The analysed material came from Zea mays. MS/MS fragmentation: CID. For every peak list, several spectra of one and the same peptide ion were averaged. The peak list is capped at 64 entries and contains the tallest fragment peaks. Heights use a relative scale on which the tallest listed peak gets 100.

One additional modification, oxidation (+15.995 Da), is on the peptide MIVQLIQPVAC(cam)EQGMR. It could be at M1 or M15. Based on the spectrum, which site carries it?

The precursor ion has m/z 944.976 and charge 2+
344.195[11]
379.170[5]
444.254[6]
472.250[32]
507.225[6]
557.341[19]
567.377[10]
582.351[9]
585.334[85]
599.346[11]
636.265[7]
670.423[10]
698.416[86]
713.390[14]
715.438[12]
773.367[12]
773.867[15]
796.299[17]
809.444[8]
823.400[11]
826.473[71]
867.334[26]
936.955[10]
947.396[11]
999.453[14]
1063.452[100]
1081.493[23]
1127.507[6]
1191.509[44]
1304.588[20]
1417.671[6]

M15 accounts for b5 at 585.334, b6 at 698.416 and y9 at 1063.452, which M1 cannot do. So it is M15: MIVQLIQPVAC(cam)EQGM(ox)R.

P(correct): 0.99
Interpreted peaks: 1063.452 (y9), 698.416 (b6), 585.334 (b5), 826.473 (b7), 1191.509 (y10), 472.250 (b4), 867.334 (y7), 1304.588 (y11), 557.341 (a5), 796.299 (y6), 773.867 (y13++ isotope), 999.453 (y9-CH4SO), 773.367 (y13++), 344.195 (b3), 670.423 (a6), 809.444 (b7-NH3), 636.265 (y5), 444.254 (a4), 1127.507 (y10-CH4SO), 507.225 (y4), 1417.671 (y12), 379.170 (y3)